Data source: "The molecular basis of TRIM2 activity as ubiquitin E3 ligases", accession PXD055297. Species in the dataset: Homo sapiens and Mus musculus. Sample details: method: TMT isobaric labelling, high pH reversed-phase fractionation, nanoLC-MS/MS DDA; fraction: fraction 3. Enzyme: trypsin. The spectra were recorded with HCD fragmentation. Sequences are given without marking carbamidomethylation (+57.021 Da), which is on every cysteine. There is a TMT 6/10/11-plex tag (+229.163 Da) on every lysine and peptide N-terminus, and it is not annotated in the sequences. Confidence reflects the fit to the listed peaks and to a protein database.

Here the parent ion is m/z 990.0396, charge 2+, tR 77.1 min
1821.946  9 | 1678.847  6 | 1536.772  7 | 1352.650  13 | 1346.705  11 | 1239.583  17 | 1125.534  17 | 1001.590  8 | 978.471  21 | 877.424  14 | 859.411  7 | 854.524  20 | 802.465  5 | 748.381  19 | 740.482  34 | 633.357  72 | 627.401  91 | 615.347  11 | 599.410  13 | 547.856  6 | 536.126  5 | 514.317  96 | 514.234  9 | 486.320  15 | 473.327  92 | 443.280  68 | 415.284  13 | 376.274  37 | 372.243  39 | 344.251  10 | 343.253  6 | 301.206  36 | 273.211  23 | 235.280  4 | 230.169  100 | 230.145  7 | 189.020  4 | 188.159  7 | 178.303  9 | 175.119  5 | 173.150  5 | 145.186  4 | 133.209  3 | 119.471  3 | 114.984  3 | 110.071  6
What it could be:
1) AAAALINFTEDCPK | 99%
Formula: C82[13C]8H145N19[15N]2O26S
Calculated monoisotopic mass: 1978.0599 Da
Precursor mass error: +2.4 ppm
Cleavages seen: 13 of 13
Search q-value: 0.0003
Order taken from the database: none
Assigned peaks: whole tag at 230.169 | b4 at 514.317 | y2 at 473.327 | b5 at 627.401 | y3 at 633.357 | b3 at 443.280 | b2 at 372.243 | y1 at 376.274 | b1 at 301.206 | b6 at 740.482 | a1 at 273.211 | y6 at 978.471 | b7 at 854.524 | y4 at 748.381 | y7 at 1125.534 | y8 at 1239.583 | a4 at 486.320 | y5 at 877.424 | a3 at 415.284 | y9 at 1352.650 | y3-H2O at 615.347 | b11 at 1346.705 | a2 at 344.251 | b8 at 1001.590 | y11 at 1536.772 | y5-H2O at 859.411 | y13 at 1678.847